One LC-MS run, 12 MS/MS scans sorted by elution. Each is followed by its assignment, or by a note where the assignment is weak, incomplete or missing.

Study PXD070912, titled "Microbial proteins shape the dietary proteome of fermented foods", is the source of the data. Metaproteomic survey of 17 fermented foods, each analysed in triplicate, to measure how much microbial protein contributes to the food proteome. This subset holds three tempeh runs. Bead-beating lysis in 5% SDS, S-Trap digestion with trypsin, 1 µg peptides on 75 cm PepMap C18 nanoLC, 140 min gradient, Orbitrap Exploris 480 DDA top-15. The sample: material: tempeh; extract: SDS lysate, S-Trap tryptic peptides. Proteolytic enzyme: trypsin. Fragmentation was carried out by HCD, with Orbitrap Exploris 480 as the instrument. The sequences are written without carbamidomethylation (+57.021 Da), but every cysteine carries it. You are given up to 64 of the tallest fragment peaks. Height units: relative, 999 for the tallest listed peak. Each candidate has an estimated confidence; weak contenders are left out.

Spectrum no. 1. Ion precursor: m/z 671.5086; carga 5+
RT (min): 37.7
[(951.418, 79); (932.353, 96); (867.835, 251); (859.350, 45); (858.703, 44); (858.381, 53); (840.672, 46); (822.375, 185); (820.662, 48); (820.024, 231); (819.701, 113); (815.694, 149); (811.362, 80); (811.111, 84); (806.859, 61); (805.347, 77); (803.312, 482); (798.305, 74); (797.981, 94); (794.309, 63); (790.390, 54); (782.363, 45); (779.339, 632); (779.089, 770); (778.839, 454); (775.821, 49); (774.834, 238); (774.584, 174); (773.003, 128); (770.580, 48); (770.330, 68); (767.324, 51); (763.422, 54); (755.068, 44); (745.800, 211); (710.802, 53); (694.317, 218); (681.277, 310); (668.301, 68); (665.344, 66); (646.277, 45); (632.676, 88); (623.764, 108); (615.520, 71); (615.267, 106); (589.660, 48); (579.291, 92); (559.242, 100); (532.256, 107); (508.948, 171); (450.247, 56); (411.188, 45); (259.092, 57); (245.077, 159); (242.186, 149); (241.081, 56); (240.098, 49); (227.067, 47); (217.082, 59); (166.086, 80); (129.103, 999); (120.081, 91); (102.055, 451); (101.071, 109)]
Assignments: [(532.256, "y4"), (646.277, "y10 2+"), (710.802, "y11 2+ +E"), (773.003, "y18 3+"), (815.694, "y19 3+ +Q"), (858.381, "y20 3+ +Q"), (242.186, "b2 +IK"), (129.103, "y1-H2O"), (101.071, "Q immonium"), (102.055, "E immonium")]
Putative peptide: IKPPTDEQQQRPQEEEEEEEDEKPQCK
Confidence: 85%
Lower-ranked matches: none in contention
Mass error: +1.9 ppm; Matched intensity: 24%; Cleavages seen: 7 of 26

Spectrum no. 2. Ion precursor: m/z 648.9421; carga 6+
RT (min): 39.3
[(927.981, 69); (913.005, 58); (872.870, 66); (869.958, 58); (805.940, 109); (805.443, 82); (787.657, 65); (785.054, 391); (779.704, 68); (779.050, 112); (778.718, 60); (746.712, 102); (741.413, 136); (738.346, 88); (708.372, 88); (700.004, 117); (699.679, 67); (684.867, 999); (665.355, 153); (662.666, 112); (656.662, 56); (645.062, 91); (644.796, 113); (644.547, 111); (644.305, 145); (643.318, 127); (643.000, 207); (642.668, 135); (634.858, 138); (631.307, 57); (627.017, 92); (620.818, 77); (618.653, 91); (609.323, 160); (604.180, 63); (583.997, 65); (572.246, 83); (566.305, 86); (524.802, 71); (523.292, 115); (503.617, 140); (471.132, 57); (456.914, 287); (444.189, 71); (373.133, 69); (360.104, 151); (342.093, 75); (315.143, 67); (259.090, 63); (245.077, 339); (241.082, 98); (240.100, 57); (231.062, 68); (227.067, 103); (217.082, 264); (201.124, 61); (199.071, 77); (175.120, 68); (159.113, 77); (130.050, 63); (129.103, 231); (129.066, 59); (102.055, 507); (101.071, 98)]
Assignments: [(684.867, "y12 2+"), (456.914, "y12 3+"), (741.413, "y13 2+ +I"), (805.443, "y14 2+ +Q"), (869.958, "y15 2+ +E"), (618.653, "y16 3+ +D"), (700.004, "y18 3+ +DE"), (738.346, "y19 3+ +D"), (315.143, "b2 +WQ"), (444.189, "b3 +E"), (572.246, "b4 +Q"), (129.103, "y1-H2O"), (342.093, "int(DED-H2O)"), (360.104, "int(DED)"), (373.133, "int(QDE)"), (101.071, "Q immonium"), (102.055, "E immonium"), (805.940, "y14 2+ isotope")]
Putative peptide: WQEQQDEDEDEDEDDEDEQIP[Oxidation]SHPPRRPSHGK
Confidence: 5%
Lower-ranked matches: WQEQQDEDEDEDEDDEDEQIPSHP[Oxidation]PRRPSHGK 5%; WQEQQDEDEDEDEDDEDEQIPSHPP[Oxidation]RRPSHGK 5%; WQEQQDEDEDEDEDDEDEQIPSHPPRRP[Oxidation]SHGK 5%
Too few site-determining ions to place the modification firmly.

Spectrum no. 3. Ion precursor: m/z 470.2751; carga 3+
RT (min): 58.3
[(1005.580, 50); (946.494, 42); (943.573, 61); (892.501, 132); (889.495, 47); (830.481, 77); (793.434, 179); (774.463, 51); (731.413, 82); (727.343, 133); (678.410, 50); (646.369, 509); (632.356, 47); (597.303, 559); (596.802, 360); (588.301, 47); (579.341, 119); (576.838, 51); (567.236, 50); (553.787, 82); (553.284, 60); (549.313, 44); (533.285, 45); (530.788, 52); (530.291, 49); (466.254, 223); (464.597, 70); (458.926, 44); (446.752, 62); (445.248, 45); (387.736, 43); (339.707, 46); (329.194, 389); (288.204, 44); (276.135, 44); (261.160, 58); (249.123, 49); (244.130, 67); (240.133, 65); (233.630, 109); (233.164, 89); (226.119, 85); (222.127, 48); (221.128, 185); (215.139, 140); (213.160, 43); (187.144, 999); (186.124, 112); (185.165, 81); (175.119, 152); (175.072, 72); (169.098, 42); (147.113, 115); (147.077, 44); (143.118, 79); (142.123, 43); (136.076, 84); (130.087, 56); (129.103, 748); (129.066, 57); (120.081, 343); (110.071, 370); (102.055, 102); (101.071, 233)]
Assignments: -
Putative peptide: unidentified

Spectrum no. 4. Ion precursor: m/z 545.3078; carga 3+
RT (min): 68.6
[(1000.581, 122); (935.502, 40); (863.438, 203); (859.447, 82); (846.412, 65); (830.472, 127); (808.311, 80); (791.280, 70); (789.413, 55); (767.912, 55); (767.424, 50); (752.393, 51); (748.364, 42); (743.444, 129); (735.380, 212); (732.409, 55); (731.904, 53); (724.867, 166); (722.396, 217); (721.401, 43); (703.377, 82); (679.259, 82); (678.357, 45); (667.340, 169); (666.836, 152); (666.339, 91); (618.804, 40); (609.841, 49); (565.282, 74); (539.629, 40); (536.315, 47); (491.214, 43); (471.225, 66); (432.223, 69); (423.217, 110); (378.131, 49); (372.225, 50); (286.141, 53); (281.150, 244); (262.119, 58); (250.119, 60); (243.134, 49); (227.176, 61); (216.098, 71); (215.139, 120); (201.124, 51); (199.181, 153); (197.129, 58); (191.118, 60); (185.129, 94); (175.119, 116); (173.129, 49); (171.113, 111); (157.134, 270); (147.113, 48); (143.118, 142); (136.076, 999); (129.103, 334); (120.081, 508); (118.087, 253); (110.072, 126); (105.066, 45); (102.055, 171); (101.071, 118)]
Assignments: [(147.113, "y1 +K"), (743.444, "y6"), (372.225, "y6 2+"), (830.472, "y7 +S"), (1000.581, "y9 +GL"), (731.904, "y13 2+"), (767.424, "y14 2+ +A"), (171.113, "b2 +VA"), (286.141, "b3 +D"), (129.103, "y1-H2O"), (735.380, "b14-NH3 2+"), (143.118, "a2"), (102.055, "E immonium"), (120.081, "F immonium"), (732.409, "y13 2+ isotope")]
Putative peptide: VADFTVGLSPETLRK at M+1
Confidence: 99%
Lower-ranked matches: none in contention
Matched intensity: 28%; Cleavages seen: 7 of 14

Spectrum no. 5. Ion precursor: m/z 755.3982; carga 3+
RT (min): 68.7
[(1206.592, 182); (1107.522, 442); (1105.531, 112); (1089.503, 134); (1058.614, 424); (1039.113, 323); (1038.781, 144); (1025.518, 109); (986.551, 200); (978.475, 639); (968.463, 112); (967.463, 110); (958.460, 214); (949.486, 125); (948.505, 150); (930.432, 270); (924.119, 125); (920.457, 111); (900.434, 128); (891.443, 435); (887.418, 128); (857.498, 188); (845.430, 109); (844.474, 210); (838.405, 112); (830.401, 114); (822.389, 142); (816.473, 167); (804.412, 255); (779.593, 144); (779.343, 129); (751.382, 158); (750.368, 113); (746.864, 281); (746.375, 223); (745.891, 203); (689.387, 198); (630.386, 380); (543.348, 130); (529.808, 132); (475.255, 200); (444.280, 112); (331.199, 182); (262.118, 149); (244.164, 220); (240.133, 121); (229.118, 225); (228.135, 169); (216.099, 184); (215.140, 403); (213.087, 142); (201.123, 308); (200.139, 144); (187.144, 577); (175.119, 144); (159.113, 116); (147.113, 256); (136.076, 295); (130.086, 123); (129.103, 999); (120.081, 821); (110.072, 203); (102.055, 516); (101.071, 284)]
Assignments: [(147.113, "y1 +K"), (475.255, "y4 +DNV"), (689.387, "y6 +TI"), (804.412, "y7 +D"), (891.443, "y8 +S"), (978.475, "y9 +S"), (1107.522, "y10 +E"), (1206.592, "y11 +V"), (1025.518, "y19 2+"), (215.140, "b2 +TL"), (816.473, "b8"), (1058.614, "b10 +LE"), (529.808, "b10 2+"), (129.103, "y1-H2O"), (130.086, "y1-NH3"), (1089.503, "y10-H2O"), (187.144, "a2"), (444.280, "int(KTIT)"), (102.055, "E immonium")]
Putative peptide: TLTGKTITLEVESSDTIDNVK
Confidence: 90%
Lower-ranked matches: none in contention
Mass error: -3.0 ppm; Matched intensity: 42%; Cleavages seen: 10 of 20

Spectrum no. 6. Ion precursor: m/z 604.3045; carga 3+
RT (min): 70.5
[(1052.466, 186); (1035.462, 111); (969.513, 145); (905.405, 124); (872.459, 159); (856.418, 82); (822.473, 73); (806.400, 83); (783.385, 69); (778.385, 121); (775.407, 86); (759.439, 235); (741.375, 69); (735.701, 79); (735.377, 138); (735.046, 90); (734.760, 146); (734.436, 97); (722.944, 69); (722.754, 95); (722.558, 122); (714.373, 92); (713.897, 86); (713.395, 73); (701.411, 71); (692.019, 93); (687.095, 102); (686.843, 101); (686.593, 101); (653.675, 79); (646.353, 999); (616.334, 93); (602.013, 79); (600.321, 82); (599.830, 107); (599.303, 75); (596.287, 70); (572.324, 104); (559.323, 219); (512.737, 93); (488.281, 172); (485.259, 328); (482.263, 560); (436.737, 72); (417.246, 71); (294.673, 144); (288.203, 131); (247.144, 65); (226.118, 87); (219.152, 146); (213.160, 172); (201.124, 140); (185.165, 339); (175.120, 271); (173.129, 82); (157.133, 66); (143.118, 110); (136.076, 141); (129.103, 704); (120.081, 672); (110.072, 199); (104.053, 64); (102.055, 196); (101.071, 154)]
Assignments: [(175.120, "y1 +R"), (288.203, "y2 +L"), (417.246, "y3 +E"), (488.281, "y4 +A"), (559.323, "y5 +A"), (646.353, "y6 +S"), (759.439, "y7 +I"), (482.263, "y9 2+ +GF"), (856.418, "y15 2+"), (247.144, "b2 +VF"), (905.405, "b8"), (1052.466, "b9 +F"), (219.152, "a2"), (101.071, "Q immonium"), (102.055, "E immonium"), (120.081, "F immonium")]
Putative peptide: VFDKDQN[Deamidated]GFISAAELR
Confidence: 95%
Lower-ranked matches: none in contention
Mass error: +1.1 ppm; Matched intensity: 42%; Cleavages seen: 11 of 15

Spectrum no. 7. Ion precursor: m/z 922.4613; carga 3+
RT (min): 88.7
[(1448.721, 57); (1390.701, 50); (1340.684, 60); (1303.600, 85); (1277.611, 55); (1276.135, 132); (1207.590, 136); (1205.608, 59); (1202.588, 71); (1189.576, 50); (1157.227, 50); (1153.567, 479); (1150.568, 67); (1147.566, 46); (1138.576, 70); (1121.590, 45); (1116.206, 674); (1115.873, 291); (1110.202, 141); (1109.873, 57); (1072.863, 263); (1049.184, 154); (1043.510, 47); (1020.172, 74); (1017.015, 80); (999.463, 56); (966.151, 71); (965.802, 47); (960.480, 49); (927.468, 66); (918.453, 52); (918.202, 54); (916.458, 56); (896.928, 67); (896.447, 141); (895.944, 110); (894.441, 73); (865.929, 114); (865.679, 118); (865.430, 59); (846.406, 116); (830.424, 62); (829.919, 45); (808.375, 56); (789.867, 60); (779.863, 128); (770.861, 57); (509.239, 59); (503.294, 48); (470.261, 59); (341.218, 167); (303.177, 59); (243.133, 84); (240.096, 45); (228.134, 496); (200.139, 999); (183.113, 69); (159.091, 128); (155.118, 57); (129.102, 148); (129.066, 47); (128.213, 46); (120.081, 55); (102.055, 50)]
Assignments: [(894.441, "b9"), (1150.568, "b12 +ANA"), (1207.590, "b13 +G"), (129.102, "y1-H2O"), (1189.576, "b13-H2O"), (779.863, "b17-H2O 2+"), (808.375, "b18-H2O 2+"), (120.081, "F immonium")]
Putative peptide: HTGPGILSMANAGPGTNGSQFFICTVK at M+3
Confidence: 35%
Lower-ranked matches: HTGPGILSMANAGPGTN[Deamidated]GSQFFICTVK at M+2 10%
Either deamidation, or the instrument picked a heavier isotope.

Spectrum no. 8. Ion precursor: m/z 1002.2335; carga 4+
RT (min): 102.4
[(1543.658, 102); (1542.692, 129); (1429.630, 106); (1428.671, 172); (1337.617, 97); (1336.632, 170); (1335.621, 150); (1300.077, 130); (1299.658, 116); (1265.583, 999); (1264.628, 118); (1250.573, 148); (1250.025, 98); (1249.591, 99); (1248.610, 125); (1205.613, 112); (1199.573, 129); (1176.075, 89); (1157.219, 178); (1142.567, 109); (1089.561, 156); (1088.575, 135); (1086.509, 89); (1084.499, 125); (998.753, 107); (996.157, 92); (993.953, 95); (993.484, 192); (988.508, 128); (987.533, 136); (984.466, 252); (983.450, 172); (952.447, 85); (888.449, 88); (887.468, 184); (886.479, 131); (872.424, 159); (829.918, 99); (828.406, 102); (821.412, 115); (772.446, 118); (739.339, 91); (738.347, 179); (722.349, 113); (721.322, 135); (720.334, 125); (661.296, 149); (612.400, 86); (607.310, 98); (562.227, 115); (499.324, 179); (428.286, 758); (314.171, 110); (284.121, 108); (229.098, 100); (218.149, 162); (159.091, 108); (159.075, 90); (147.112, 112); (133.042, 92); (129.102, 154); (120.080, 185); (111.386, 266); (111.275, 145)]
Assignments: [(147.112, "y1 +K"), (218.149, "y2 +A"), (428.286, "y4 +PL"), (499.324, "y5 +A"), (612.400, "y6 +L"), (772.446, "y7 +C"), (887.468, "y8 +N[Deamidated]"), (988.508, "y9 +T"), (1089.561, "y10 +T"), (1249.591, "y11 +C"), (1336.632, "y12 +S"), (284.121, "b3 +DAP"), (562.227, "b5 +MF"), (661.296, "b6 +V"), (1086.509, "b19 2+"), (1199.573, "b21 2+ +II"), (1335.621, "b24 2+ +SNA"), (129.102, "y1-H2O"), (159.075, "a2"), (120.080, "F immonium"), (133.042, "C(cam) immonium")]
Putative peptide: DAPMFVVGVN[Deamidated]EHEYKPELDIISNASCTTN[Deamidated]CLAPLAK
Confidence: 40%
Lower-ranked matches: DAPMFVVGVNEHEYKPELDIISNASCTTN[Deamidated]CLAPLAK at M+1 20%; DAPMFVVGVNEHEYKPELDIISN[Deamidated]ASCTTNCLAPLAK at M+1 10%; DAPMFVVGVN[Deamidated]EHEYKPELDIISN[Deamidated]ASCTTNCLAPLAK 10%

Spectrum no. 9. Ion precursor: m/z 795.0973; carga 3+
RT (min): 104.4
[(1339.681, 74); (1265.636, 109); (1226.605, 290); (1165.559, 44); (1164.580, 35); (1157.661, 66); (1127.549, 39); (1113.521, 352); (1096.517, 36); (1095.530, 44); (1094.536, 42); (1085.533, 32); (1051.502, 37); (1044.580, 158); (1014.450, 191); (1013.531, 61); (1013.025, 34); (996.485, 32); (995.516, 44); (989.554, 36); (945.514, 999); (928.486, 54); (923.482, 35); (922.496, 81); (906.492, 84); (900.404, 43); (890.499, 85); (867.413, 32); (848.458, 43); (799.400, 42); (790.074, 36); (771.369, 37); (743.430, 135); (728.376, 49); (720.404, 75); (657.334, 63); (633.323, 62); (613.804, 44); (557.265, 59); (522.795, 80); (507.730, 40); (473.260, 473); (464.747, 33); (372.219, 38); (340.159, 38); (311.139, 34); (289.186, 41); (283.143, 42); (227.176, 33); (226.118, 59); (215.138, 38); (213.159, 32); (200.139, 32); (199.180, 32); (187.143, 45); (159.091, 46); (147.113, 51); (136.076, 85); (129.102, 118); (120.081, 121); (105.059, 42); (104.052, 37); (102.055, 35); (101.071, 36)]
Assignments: [(147.113, "y1 +K"), (289.186, "y3 +AA"), (720.404, "y7"), (848.458, "y8 +Q"), (945.514, "y9 +P"), (473.260, "y9 2+"), (1044.580, "y10 +V"), (522.795, "y10 2+"), (1157.661, "y11 +I"), (771.369, "b7"), (900.404, "b8 +E"), (1014.450, "b10 +GG"), (1113.521, "b11 +V"), (1226.605, "b12 +L"), (1339.681, "b13 +I"), (129.102, "y1-H2O"), (200.139, "y2-H2O"), (928.486, "y9-NH3"), (464.747, "y9-NH3 2+"), (199.180, "int(LI-CO)"), (213.159, "int(VL)"), (226.118, "int(PQ)"), (227.176, "int(LI)"), (340.159, "int(PQN)"), (657.334, "int(PQNFAV)"), (101.071, "Q immonium"), (102.055, "E immonium"), (120.081, "F immonium")]
Putative peptide: VFD[Dehydrated]GELQEGGVLIVPQNFAVAAK
Confidence: 40%
Lower-ranked matches: VFDGE[Dehydrated]LQEGGVLIVPQNFAVAAK 30%; VFDGELQE[Dehydrated]GGVLIVPQNFAVAAK 15%
Too few site-determining ions to place the modification firmly.

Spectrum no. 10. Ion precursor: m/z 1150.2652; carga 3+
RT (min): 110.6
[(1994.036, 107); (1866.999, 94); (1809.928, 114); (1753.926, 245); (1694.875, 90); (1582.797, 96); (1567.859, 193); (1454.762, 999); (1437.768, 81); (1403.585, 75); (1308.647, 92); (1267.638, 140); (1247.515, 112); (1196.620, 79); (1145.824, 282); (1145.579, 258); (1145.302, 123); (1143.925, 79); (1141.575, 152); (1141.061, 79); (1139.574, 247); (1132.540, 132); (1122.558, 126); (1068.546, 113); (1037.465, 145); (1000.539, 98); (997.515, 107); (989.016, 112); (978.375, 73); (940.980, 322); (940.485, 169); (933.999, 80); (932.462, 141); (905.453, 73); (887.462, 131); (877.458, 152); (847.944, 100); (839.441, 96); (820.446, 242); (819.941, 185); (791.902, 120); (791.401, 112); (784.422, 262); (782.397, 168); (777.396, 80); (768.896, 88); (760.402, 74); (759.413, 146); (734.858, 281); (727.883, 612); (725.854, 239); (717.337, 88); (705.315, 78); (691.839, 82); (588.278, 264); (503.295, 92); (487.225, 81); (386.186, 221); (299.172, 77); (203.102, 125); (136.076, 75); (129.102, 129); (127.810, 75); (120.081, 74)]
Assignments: [(759.413, "y6"), (887.462, "y7 +Q"), (1000.539, "y8 +I"), (1454.762, "y12"), (727.883, "y12 2+"), (1567.859, "y13 +L"), (784.422, "y13 2+"), (819.941, "y14 2+ +A"), (1753.926, "y15 +N[Deamidated]"), (877.458, "y15 2+"), (1866.999, "y16 +L"), (933.999, "y16 2+"), (487.225, "b4"), (1068.546, "b10"), (1139.574, "b11 +A"), (1196.620, "b12 +G"), (1267.638, "b13 +A"), (734.858, "b15 2+ +NS"), (791.401, "b16 2+ +L"), (1694.875, "b17 +L"), (847.944, "b17 2+"), (1809.928, "b18 +N[Deamidated]"), (905.453, "b18 2+"), (940.980, "b19 2+ +A"), (1994.036, "b20 +L"), (997.515, "b20 2+"), (129.102, "y1-H2O"), (503.295, "y4-H2O"), (1122.558, "b11-NH3"), (725.854, "b15-H2O 2+"), (782.397, "b16-H2O 2+"), (839.441, "b17-NH3 2+"), (932.462, "b19-NH3 2+"), (989.016, "b20-NH3 2+"), (1143.925, "p-H2O 3+"), (299.172, "int(NLA)"), (120.081, "F immonium"), (791.902, "b16 2+ isotope"), (820.446, "y14 2+ isotope")]
Putative peptide: TNDRPSIGNLAGANSLLN[Deamidated]ALPEEVIQHTFNLK at M+1
Confidence: 90%
Lower-ranked matches: none in contention
Matched intensity: 69%; Cleavages seen: 14 of 31

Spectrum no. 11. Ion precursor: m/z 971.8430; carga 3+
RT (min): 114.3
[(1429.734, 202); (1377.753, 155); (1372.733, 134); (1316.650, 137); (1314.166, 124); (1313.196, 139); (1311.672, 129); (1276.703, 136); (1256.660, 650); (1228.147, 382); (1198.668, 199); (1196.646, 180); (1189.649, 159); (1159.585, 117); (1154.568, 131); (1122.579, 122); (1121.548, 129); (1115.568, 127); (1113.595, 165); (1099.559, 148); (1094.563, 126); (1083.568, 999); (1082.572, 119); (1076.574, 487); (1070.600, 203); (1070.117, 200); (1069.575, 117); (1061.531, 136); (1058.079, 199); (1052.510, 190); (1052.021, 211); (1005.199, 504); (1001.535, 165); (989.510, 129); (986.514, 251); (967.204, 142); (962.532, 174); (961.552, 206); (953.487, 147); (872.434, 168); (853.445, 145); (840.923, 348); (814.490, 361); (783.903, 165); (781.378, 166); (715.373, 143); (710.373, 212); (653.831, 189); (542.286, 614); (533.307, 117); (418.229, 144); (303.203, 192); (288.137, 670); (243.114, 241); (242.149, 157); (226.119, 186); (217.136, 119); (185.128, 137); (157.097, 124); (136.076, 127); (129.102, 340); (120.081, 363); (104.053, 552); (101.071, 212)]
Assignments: [(303.203, "y3 +GVK"), (418.229, "y4 +N[Deamidated]"), (986.514, "y10"), (1083.568, "y11 +P"), (542.286, "y11 2+"), (1196.646, "y12 +I"), (1311.672, "y13 +D"), (1058.079, "y20 2+"), (1228.147, "y23 2+ +PDQ"), (1256.660, "y24 2+ +G"), (1313.196, "y25 2+ +L"), (157.097, "b2 +GV"), (288.137, "b3 +M"), (872.434, "y9-NH3"), (1113.595, "y21-NH3 2+"), (129.102, "a2"), (226.119, "int(QP)"), (101.071, "Q immonium"), (104.053, "M immonium")]
Putative peptide: GVMLGPDQPVILHMLDIPPAAESLN[Deamidated]GVK at M+1
Confidence: 90%
Lower-ranked matches: none in contention
Matched intensity: 43%; Cleavages seen: 11 of 27

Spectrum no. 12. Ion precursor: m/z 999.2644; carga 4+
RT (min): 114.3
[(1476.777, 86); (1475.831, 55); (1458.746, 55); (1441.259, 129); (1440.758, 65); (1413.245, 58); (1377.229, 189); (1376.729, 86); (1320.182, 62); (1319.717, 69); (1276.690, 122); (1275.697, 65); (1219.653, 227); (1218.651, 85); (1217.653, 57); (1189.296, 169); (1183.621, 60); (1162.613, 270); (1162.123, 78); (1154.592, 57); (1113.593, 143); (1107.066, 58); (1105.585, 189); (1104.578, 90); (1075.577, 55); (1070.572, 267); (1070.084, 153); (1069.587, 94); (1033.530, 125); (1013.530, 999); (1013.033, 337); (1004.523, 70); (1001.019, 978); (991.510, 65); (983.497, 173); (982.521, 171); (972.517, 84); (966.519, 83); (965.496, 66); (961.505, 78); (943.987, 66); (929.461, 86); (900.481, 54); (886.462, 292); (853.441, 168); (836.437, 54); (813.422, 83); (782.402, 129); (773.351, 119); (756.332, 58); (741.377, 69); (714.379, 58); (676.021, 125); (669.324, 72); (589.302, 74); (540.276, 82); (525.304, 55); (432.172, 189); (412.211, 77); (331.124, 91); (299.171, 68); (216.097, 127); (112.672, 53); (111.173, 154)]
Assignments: [(589.302, "y5"), (1458.746, "y12"), (900.481, "y15 2+ +EVI"), (1013.530, "y17 2+ +PE"), (676.021, "y17 3+"), (1070.084, "y18 2+ +L"), (1105.585, "y19 2+ +A"), (1162.613, "y20 2+ +N"), (1275.697, "y22 2+ +LL"), (216.097, "b2 +TN"), (331.124, "b3 +D"), (432.172, "b4 +T"), (773.351, "b7 +PMI"), (1440.758, "y12-H2O"), (1004.523, "y17-H2O 2+"), (756.332, "b7-NH3"), (299.171, "int(LNA)")]
Putative peptide: TNDTPMIGTLAGANSLLNALPEEVIQHTFN[Deamidated]LKSQQAR
Confidence: 50%
Lower-ranked matches: TNDTPMIGTLAGANSLLNALPEEVIQ[Deamidated]HTFNLKSQQAR 30%
Too few site-determining ions to place the modification firmly.